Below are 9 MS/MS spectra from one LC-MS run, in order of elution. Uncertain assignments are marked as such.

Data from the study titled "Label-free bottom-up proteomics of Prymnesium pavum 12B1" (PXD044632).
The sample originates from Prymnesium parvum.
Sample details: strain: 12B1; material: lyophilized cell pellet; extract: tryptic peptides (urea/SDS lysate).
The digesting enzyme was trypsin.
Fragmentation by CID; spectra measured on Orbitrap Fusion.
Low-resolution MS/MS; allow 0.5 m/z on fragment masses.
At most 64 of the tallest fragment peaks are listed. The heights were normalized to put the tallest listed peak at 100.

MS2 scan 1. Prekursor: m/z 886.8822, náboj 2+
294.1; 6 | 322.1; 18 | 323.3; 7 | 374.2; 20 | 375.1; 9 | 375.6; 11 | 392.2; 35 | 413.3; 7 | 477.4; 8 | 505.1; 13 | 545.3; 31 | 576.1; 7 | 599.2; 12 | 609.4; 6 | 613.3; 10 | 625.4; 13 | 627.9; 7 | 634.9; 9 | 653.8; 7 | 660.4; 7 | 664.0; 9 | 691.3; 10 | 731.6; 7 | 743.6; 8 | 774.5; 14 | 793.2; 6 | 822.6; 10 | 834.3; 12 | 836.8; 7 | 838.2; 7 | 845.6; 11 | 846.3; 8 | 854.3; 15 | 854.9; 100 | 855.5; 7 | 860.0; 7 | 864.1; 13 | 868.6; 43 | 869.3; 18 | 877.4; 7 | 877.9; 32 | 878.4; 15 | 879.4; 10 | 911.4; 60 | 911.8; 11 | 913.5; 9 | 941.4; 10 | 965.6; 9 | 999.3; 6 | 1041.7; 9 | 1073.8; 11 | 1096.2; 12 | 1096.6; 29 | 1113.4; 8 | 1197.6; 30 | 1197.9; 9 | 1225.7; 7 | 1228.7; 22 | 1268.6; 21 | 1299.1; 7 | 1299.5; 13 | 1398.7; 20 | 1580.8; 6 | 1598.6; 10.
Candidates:
- C(pyrocam)TM(ox)IATGQHNDAVAER	75%
Fragment annotation:
294.1; 6 = ? | 322.1; 18 = ? | 323.3; 7 = ? | 374.2; 20 = b3-H2O+ | 375.1; 9 = ? | 375.6; 11 = ? | 392.2; 35 = b3+ | 413.3; 7 = ? | 477.4; 8 = ? | 505.1; 13 = b4+ | 545.3; 31 = y5+ | 576.1; 7 = b5+ | 599.2; 12 = y11++ | 609.4; 6 = ? | 613.3; 10 = ? | 625.4; 13 = ? | 627.9; 7 = ? | 634.9; 9 = y12++ | 653.8; 7 = ? | 660.4; 7 = y6+ | 664.0; 9 = ? | 691.3; 10 = ? | 731.6; 7 = ? | 743.6; 8 = ? | 774.5; 14 = y7+ | 793.2; 6 = ? | 822.6; 10 = ? | 834.3; 12 = ? | 836.8; 7 = ? | 838.2; 7 = ? | 845.6; 11 = ? | 846.3; 8 = ? | 854.3; 15 = ? | 854.9; 100 = ? | 855.5; 7 = ? | 860.0; 7 = ? | 864.1; 13 = ? | 868.6; 43 = ? | 869.3; 18 = ? | 877.4; 7 = ? | 877.9; 32 = parent-H2O++ | 878.4; 15 = ? | 879.4; 10 = ? | 911.4; 60 = y8+ | 911.8; 11 = ? | 913.5; 9 = ? | 941.4; 10 = ? | 965.6; 9 = ? | 999.3; 6 = b9+ | 1041.7; 9 = ? | 1073.8; 11 = ? | 1096.2; 12 = ? | 1096.6; 29 = y10+ | 1113.4; 8 = b10+ | 1197.6; 30 = y11+ | 1197.9; 9 = ? | 1225.7; 7 = ? | 1228.7; 22 = b11+ | 1268.6; 21 = y12+ | 1299.1; 7 = ? | 1299.5; 13 = b12+ | 1398.7; 20 = b13+ | 1580.8; 6 = b15-H2O+ | 1598.6; 10 = b15+.

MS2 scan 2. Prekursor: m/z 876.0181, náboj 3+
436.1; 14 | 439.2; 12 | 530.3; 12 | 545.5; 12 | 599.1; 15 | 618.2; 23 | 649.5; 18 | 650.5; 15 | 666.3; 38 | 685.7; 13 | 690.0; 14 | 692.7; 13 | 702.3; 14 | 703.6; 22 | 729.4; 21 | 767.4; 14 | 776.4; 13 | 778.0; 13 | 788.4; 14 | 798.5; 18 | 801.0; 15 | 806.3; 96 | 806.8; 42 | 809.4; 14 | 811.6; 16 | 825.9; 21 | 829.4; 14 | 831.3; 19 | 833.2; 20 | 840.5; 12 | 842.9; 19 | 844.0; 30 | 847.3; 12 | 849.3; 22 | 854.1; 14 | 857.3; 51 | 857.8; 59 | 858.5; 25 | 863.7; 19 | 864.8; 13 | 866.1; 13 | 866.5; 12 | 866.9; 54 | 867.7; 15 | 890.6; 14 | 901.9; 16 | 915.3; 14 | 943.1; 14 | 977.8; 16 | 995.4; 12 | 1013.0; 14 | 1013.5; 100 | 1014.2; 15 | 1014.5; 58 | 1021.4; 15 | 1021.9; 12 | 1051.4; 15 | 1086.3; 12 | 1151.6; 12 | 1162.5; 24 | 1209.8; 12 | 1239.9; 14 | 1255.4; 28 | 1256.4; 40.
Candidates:
- TSIHQEMDAPMQDEDETTEEC(cam)K with an M+2 precursor	90%
Mods: carbamidomethylation on C21 | Molecular formula: C103H162N28O46S3 | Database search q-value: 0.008
Fragment annotation:
436.1; 14 = y3+ | 439.2; 12 = b4+ | 530.3; 12 = ? | 545.5; 12 = ? | 599.1; 15 = ? | 618.2; 23 = ? | 649.5; 18 = ? | 650.5; 15 = ? | 666.3; 38 = y5+ | 685.7; 13 = b12++ | 690.0; 14 = ? | 692.7; 13 = ? | 702.3; 14 = ? | 703.6; 22 = ? | 729.4; 21 = ? | 767.4; 14 = y6+ | 776.4; 13 = ? | 778.0; 13 = ? | 788.4; 14 = ? | 798.5; 18 = ? | 801.0; 15 = ? | 806.3; 96 = y13++ | 806.8; 42 = ? | 809.4; 14 = b7-H2O+ | 811.6; 16 = ? | 825.9; 21 = ? | 829.4; 14 = ? | 831.3; 19 = ? | 833.2; 20 = ? | 840.5; 12 = ? | 842.9; 19 = ? | 844.0; 30 = ? | 847.3; 12 = ? | 849.3; 22 = ? | 854.1; 14 = ? | 857.3; 51 = ? | 857.8; 59 = ? | 858.5; 25 = ? | 863.7; 19 = ? | 864.8; 13 = ? | 866.1; 13 = ? | 866.5; 12 = ? | 866.9; 54 = ? | 867.7; 15 = ? | 890.6; 14 = ? | 901.9; 16 = ? | 915.3; 14 = ? | 943.1; 14 = ? | 977.8; 16 = ? | 995.4; 12 = b9-H2O+ | 1013.0; 14 = ? | 1013.5; 100 = b9+ | 1014.2; 15 = ? | 1014.5; 58 = ? | 1021.4; 15 = ? | 1021.9; 12 = ? | 1051.4; 15 = ? | 1086.3; 12 = ? | 1151.6; 12 = ? | 1162.5; 24 = ? | 1209.8; 12 = ? | 1239.9; 14 = ? | 1255.4; 28 = y10+ | 1256.4; 40 = ?.

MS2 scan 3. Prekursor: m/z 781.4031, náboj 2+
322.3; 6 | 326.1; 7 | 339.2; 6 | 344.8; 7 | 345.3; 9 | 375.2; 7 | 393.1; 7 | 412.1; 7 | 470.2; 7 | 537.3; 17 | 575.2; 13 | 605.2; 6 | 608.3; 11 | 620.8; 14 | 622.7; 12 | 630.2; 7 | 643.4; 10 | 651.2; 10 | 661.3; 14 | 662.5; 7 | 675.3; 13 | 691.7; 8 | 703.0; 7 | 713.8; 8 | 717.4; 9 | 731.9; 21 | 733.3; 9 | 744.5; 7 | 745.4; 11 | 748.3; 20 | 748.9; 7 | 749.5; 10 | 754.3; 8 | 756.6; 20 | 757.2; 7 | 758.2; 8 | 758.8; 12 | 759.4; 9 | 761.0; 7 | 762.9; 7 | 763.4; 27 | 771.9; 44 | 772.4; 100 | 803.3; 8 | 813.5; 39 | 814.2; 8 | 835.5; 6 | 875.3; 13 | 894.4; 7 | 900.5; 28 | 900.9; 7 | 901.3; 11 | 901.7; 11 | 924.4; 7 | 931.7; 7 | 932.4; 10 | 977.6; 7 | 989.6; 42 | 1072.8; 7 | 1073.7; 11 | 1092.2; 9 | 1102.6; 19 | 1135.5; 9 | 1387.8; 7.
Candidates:
- VM(ox)LETASGPNTVAVR with an M+1 precursor	65%
Fragment annotation:
322.3; 6 = ? | 326.1; 7 = ? | 339.2; 6 = ? | 344.8; 7 = ? | 345.3; 9 = y3+ | 375.2; 7 = ? | 393.1; 7 = ? | 412.1; 7 = ? | 470.2; 7 = ? | 537.3; 17 = ? | 575.2; 13 = ? | 605.2; 6 = ? | 608.3; 11 = ? | 620.8; 14 = ? | 622.7; 12 = ? | 630.2; 7 = ? | 643.4; 10 = b6-H2O+ | 651.2; 10 = ? | 661.3; 14 = b6+ | 662.5; 7 = b6+ 13C | 675.3; 13 = ? | 691.7; 8 = ? | 703.0; 7 = ? | 713.8; 8 = ? | 717.4; 9 = ? | 731.9; 21 = ? | 733.3; 9 = ? | 744.5; 7 = ? | 745.4; 11 = ? | 748.3; 20 = b7+ | 748.9; 7 = ? | 749.5; 10 = ? | 754.3; 8 = ? | 756.6; 20 = ? | 757.2; 7 = ? | 758.2; 8 = ? | 758.8; 12 = ? | 759.4; 9 = ? | 761.0; 7 = ? | 762.9; 7 = ? | 763.4; 27 = ? | 771.9; 44 = ? | 772.4; 100 = parent-H2O++ | 803.3; 8 = ? | 813.5; 39 = y8+ | 814.2; 8 = ? | 835.5; 6 = ? | 875.3; 13 = ? | 894.4; 7 = ? | 900.5; 28 = y9+ | 900.9; 7 = ? | 901.3; 11 = ? | 901.7; 11 = ? | 924.4; 7 = ? | 931.7; 7 = ? | 932.4; 10 = ? | 977.6; 7 = ? | 989.6; 42 = ? | 1072.8; 7 = ? | 1073.7; 11 = ? | 1092.2; 9 = ? | 1102.6; 19 = ? | 1135.5; 9 = ? | 1387.8; 7 = ?.

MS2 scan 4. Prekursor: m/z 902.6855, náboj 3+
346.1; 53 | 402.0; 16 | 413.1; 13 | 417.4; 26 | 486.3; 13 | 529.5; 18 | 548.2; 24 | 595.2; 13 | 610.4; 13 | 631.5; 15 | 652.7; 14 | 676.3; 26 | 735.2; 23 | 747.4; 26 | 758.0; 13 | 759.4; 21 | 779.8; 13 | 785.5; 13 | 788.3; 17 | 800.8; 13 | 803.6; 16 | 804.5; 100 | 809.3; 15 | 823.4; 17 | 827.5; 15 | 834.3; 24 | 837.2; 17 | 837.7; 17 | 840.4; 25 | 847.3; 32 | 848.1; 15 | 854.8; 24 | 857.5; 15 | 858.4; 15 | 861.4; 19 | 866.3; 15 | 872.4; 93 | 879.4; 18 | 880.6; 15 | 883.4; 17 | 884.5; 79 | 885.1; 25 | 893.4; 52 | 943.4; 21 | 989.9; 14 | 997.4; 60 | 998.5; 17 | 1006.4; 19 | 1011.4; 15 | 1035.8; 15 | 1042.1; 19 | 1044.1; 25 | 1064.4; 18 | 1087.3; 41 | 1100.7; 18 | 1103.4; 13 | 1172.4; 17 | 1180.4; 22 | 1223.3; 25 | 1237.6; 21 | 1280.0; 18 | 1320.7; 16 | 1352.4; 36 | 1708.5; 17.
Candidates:
- GGDC(cam)TAC(cam)DEGEAEGEGIYSAQMAGGGR with an M+1 precursor	90%
Mods: carbamidomethylation on C4 and carbamidomethylation on C7 | Molecular formula: C104H161N33O46S3 | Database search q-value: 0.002
Fragment annotation:
346.1; 53 = y4+ | 402.0; 16 = ? | 413.1; 13 = ? | 417.4; 26 = ? | 486.3; 13 = ? | 529.5; 18 = ? | 548.2; 24 = y6+ | 595.2; 13 = ? | 610.4; 13 = ? | 631.5; 15 = ? | 652.7; 14 = ? | 676.3; 26 = y7+ | 735.2; 23 = ? | 747.4; 26 = y8+ | 758.0; 13 = ? | 759.4; 21 = ? | 779.8; 13 = ? | 785.5; 13 = ? | 788.3; 17 = ? | 800.8; 13 = ? | 803.6; 16 = ? | 804.5; 100 = ? | 809.3; 15 = a8+ | 823.4; 17 = ? | 827.5; 15 = ? | 834.3; 24 = y9+ | 837.2; 17 = b8+ | 837.7; 17 = ? | 840.4; 25 = ? | 847.3; 32 = ? | 848.1; 15 = ? | 854.8; 24 = b17++ | 857.5; 15 = ? | 858.4; 15 = ? | 861.4; 19 = y18-H2O++ | 866.3; 15 = ? | 872.4; 93 = ? | 879.4; 18 = ? | 880.6; 15 = ? | 883.4; 17 = ? | 884.5; 79 = ? | 885.1; 25 = ? | 893.4; 52 = ? | 943.4; 21 = ? | 989.9; 14 = ? | 997.4; 60 = y10+ | 998.5; 17 = y10+ 13C | 1006.4; 19 = b20-H2O++ | 1011.4; 15 = ? | 1035.8; 15 = ? | 1042.1; 19 = ? | 1044.1; 25 = ? | 1064.4; 18 = ? | 1087.3; 41 = ? | 1100.7; 18 = ? | 1103.4; 13 = ? | 1172.4; 17 = ? | 1180.4; 22 = b23++ | 1223.3; 25 = b12+ | 1237.6; 21 = b25++ | 1280.0; 18 = ? | 1320.7; 16 = ? | 1352.4; 36 = b13+ | 1708.5; 17 = b17+.

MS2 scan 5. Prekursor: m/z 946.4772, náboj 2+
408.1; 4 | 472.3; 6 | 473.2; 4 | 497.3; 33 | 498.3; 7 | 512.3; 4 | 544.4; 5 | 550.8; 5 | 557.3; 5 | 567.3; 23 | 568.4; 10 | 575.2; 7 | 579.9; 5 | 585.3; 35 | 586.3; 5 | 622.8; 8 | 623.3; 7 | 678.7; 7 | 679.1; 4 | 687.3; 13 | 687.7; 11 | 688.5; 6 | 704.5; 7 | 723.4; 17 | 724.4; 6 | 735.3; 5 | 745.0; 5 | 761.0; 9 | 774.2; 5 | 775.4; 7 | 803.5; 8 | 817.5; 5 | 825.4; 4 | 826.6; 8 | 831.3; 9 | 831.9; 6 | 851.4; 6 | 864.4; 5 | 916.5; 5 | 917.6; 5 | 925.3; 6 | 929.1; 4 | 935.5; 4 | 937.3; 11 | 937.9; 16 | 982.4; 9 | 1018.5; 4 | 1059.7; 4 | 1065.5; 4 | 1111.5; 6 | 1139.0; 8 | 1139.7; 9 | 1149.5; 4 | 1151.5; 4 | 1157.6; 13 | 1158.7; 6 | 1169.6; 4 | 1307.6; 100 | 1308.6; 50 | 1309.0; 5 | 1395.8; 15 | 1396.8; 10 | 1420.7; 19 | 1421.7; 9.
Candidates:
- (fo)-SDLKLPVEMQPEPPGAR	85%
Mods: formylation on the N-terminus | Molecular formula: C82H134N22O27S | Precursor error: -5.9 ppm | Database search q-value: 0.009
Fragment annotation:
408.1; 4 = ? | 472.3; 6 = b4+ | 473.2; 4 = ? | 497.3; 33 = y5+ | 498.3; 7 = y5+ 13C | 512.3; 4 = ? | 544.4; 5 = ? | 550.8; 5 = ? | 557.3; 5 = a5+ | 567.3; 23 = b5-H2O+ | 568.4; 10 = ? | 575.2; 7 = ? | 579.9; 5 = ? | 585.3; 35 = b5+ | 586.3; 5 = b5+ 13C | 622.8; 8 = ? | 623.3; 7 = ? | 678.7; 7 = ? | 679.1; 4 = ? | 687.3; 13 = ? | 687.7; 11 = ? | 688.5; 6 = ? | 704.5; 7 = ? | 723.4; 17 = y7+ | 724.4; 6 = y7+ 13C | 735.3; 5 = ? | 745.0; 5 = ? | 761.0; 9 = ? | 774.2; 5 = ? | 775.4; 7 = ? | 803.5; 8 = ? | 817.5; 5 = ? | 825.4; 4 = ? | 826.6; 8 = ? | 831.3; 9 = ? | 831.9; 6 = ? | 851.4; 6 = y8+ | 864.4; 5 = ? | 916.5; 5 = ? | 917.6; 5 = ? | 925.3; 6 = ? | 929.1; 4 = ? | 935.5; 4 = ? | 937.3; 11 = parent-H2O++ | 937.9; 16 = ? | 982.4; 9 = y9+ | 1018.5; 4 = ? | 1059.7; 4 = ? | 1065.5; 4 = ? | 1111.5; 6 = y10+ | 1139.0; 8 = ? | 1139.7; 9 = ? | 1149.5; 4 = ? | 1151.5; 4 = b10-H2O+ | 1157.6; 13 = ? | 1158.7; 6 = ? | 1169.6; 4 = b10+ | 1307.6; 100 = y12+ | 1308.6; 50 = y12+ 13C | 1309.0; 5 = ? | 1395.8; 15 = b12+ | 1396.8; 10 = b12+ 13C | 1420.7; 19 = y13+ | 1421.7; 9 = y13+ 13C.

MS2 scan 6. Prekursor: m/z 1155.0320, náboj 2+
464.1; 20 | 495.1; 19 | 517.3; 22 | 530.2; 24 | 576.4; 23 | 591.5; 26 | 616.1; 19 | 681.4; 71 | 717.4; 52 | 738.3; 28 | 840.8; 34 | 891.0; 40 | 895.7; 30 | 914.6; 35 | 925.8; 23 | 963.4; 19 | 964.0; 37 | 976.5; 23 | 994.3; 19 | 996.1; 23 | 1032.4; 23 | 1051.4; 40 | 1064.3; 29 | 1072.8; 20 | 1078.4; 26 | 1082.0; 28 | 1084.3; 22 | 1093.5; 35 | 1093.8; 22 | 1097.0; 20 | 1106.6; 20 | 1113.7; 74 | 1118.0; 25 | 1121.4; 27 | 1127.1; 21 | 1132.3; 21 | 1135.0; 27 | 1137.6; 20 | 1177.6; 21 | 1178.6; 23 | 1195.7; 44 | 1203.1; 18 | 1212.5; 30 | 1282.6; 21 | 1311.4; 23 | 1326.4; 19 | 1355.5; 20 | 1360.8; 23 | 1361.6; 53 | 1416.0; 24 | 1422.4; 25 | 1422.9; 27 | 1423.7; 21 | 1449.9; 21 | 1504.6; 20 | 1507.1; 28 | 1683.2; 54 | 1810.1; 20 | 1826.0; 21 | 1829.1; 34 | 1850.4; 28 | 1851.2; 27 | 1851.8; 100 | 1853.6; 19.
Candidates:
- NLETPSEDPLVC(cam)GSFGEEVTK with an M+1 precursor	80%
Fragment annotation:
464.1; 20 = ? | 495.1; 19 = ? | 517.3; 22 = ? | 530.2; 24 = ? | 576.4; 23 = ? | 591.5; 26 = ? | 616.1; 19 = ? | 681.4; 71 = ? | 717.4; 52 = ? | 738.3; 28 = ? | 840.8; 34 = ? | 891.0; 40 = ? | 895.7; 30 = ? | 914.6; 35 = ? | 925.8; 23 = ? | 963.4; 19 = ? | 964.0; 37 = ? | 976.5; 23 = y18++ | 994.3; 19 = ? | 996.1; 23 = ? | 1032.4; 23 = ? | 1051.4; 40 = ? | 1064.3; 29 = ? | 1072.8; 20 = ? | 1078.4; 26 = ? | 1082.0; 28 = ? | 1084.3; 22 = ? | 1093.5; 35 = ? | 1093.8; 22 = ? | 1097.0; 20 = ? | 1106.6; 20 = ? | 1113.7; 74 = y10+ | 1118.0; 25 = ? | 1121.4; 27 = ? | 1127.1; 21 = ? | 1132.3; 21 = ? | 1135.0; 27 = ? | 1137.6; 20 = ? | 1177.6; 21 = b11-H2O+ | 1178.6; 23 = b11-NH3+ | 1195.7; 44 = b11+ | 1203.1; 18 = ? | 1212.5; 30 = y11+ | 1282.6; 21 = ? | 1311.4; 23 = ? | 1326.4; 19 = ? | 1355.5; 20 = b12+ | 1360.8; 23 = ? | 1361.6; 53 = ? | 1416.0; 24 = ? | 1422.4; 25 = ? | 1422.9; 27 = y13+ | 1423.7; 21 = y13+ 13C | 1449.9; 21 = ? | 1504.6; 20 = ? | 1507.1; 28 = ? | 1683.2; 54 = ? | 1810.1; 20 = ? | 1826.0; 21 = ? | 1829.1; 34 = ? | 1850.4; 28 = ? | 1851.2; 27 = ? | 1851.8; 100 = ? | 1853.6; 19 = ?.

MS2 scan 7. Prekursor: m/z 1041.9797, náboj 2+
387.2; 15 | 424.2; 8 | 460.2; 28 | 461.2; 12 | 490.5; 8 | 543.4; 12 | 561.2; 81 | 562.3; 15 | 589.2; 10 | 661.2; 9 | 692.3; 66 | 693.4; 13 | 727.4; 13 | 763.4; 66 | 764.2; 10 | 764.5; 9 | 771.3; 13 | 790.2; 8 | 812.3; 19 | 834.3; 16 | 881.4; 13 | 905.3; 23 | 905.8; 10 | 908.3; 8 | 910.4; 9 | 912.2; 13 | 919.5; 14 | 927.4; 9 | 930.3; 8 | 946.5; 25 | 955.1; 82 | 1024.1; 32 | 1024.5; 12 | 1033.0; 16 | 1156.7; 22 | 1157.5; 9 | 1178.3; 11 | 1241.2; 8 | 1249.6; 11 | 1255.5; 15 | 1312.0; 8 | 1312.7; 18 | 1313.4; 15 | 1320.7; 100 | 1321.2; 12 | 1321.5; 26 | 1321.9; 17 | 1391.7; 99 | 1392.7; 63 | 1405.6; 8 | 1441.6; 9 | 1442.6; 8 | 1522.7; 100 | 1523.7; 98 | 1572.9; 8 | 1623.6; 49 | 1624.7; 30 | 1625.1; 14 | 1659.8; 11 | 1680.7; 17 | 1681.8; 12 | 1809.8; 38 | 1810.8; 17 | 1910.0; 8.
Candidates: none found

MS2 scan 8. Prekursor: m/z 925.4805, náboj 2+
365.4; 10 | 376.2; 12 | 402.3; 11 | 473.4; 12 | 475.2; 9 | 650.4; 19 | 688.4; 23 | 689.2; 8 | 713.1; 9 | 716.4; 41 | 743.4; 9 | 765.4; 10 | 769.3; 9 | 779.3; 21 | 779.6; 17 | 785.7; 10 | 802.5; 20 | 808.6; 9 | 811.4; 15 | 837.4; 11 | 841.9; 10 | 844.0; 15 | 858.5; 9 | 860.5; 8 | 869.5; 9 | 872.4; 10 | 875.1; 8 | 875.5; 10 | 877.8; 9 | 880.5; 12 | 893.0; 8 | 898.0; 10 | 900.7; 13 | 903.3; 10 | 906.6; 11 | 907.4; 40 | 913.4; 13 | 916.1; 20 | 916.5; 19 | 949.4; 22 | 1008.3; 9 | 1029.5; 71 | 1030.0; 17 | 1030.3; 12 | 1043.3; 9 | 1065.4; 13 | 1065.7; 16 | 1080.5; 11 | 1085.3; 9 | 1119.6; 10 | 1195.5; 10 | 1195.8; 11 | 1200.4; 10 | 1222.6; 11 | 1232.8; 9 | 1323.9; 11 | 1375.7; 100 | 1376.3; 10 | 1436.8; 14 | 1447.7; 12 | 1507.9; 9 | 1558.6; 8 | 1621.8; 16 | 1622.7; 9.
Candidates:
- VQGGALQDSIMVEGVAFK with an M+1 precursor	99%
Mods: none | Molecular formula: C81H133N21O26S | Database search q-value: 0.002
Fragment annotation:
365.4; 10 = y3+ | 376.2; 12 = ? | 402.3; 11 = ? | 473.4; 12 = ? | 475.2; 9 = ? | 650.4; 19 = y6+ | 688.4; 23 = ? | 689.2; 8 = ? | 713.1; 9 = ? | 716.4; 41 = ? | 743.4; 9 = ? | 765.4; 10 = ? | 769.3; 9 = b8+ | 779.3; 21 = ? | 779.6; 17 = ? | 785.7; 10 = ? | 802.5; 20 = ? | 808.6; 9 = ? | 811.4; 15 = y16++ | 837.4; 11 = ? | 841.9; 10 = ? | 844.0; 15 = ? | 858.5; 9 = ? | 860.5; 8 = ? | 869.5; 9 = ? | 872.4; 10 = ? | 875.1; 8 = ? | 875.5; 10 = y17++ | 877.8; 9 = ? | 880.5; 12 = y8+ | 893.0; 8 = ? | 898.0; 10 = ? | 900.7; 13 = ? | 903.3; 10 = ? | 906.6; 11 = ? | 907.4; 40 = ? | 913.4; 13 = ? | 916.1; 20 = parent-H2O++ | 916.5; 19 = ? | 949.4; 22 = ? | 1008.3; 9 = ? | 1029.5; 71 = ? | 1030.0; 17 = ? | 1030.3; 12 = ? | 1043.3; 9 = ? | 1065.4; 13 = ? | 1065.7; 16 = ? | 1080.5; 11 = y10+ | 1085.3; 9 = ? | 1119.6; 10 = ? | 1195.5; 10 = ? | 1195.8; 11 = y11+ | 1200.4; 10 = ? | 1222.6; 11 = ? | 1232.8; 9 = ? | 1323.9; 11 = y12+ | 1375.7; 100 = ? | 1376.3; 10 = ? | 1436.8; 14 = y13+ | 1447.7; 12 = ? | 1507.9; 9 = y14+ | 1558.6; 8 = ? | 1621.8; 16 = y16+ | 1622.7; 9 = y16+ 13C.

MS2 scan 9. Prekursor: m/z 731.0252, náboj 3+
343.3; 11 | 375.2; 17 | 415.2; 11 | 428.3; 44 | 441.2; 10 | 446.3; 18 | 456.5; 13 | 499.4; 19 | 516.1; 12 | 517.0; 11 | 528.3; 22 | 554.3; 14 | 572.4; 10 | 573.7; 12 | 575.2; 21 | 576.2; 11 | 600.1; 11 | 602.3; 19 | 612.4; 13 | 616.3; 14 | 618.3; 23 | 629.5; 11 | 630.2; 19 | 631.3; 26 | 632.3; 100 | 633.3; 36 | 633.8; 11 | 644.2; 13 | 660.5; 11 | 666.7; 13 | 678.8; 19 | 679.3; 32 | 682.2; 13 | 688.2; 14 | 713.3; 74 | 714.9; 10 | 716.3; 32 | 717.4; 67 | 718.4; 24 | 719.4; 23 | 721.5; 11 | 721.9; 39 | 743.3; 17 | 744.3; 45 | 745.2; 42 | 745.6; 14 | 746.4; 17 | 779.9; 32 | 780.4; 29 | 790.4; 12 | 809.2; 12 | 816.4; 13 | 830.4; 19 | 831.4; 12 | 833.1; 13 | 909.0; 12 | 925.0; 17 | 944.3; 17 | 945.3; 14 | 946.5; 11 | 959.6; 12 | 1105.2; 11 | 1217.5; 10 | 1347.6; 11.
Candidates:
- TEAILSSQ(deam)DSALSAALGEAEAR	90%
Mods: deamidation on Q8 | Molecular formula: C90H151N25O38 | Precursor error: -5.2 ppm | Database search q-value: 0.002
Fragment annotation:
343.3; 11 = ? | 375.2; 17 = y3+ | 415.2; 11 = b4+ | 428.3; 44 = y4-H2O+ | 441.2; 10 = ? | 446.3; 18 = y4+ | 456.5; 13 = ? | 499.4; 19 = ? | 516.1; 12 = ? | 517.0; 11 = ? | 528.3; 22 = b5+ | 554.3; 14 = ? | 572.4; 10 = ? | 573.7; 12 = ? | 575.2; 21 = y5+ | 576.2; 11 = ? | 600.1; 11 = ? | 602.3; 19 = ? | 612.4; 13 = ? | 616.3; 14 = ? | 618.3; 23 = ? | 629.5; 11 = ? | 630.2; 19 = ? | 631.3; 26 = ? | 632.3; 100 = y6+ | 633.3; 36 = y6+ 13C | 633.8; 11 = ? | 644.2; 13 = ? | 660.5; 11 = ? | 666.7; 13 = ? | 678.8; 19 = ? | 679.3; 32 = b14-H2O++ | 682.2; 13 = ? | 688.2; 14 = ? | 713.3; 74 = ? | 714.9; 10 = b15-H2O++ | 716.3; 32 = ? | 717.4; 67 = ? | 718.4; 24 = ? | 719.4; 23 = ? | 721.5; 11 = ? | 721.9; 39 = ? | 743.3; 17 = ? | 744.3; 45 = ? | 745.2; 42 = ? | 745.6; 14 = y15++ | 746.4; 17 = ? | 779.9; 32 = y16-H2O++ or b16++ | 780.4; 29 = ? | 790.4; 12 = ? | 809.2; 12 = b17++ | 816.4; 13 = y8+ | 830.4; 19 = ? | 831.4; 12 = ? | 833.1; 13 = ? | 909.0; 12 = b19++ | 925.0; 17 = ? | 944.3; 17 = ? | 945.3; 14 = ? | 946.5; 11 = ? | 959.6; 12 = ? | 1105.2; 11 = ? | 1217.5; 10 = ? | 1347.6; 11 = ?.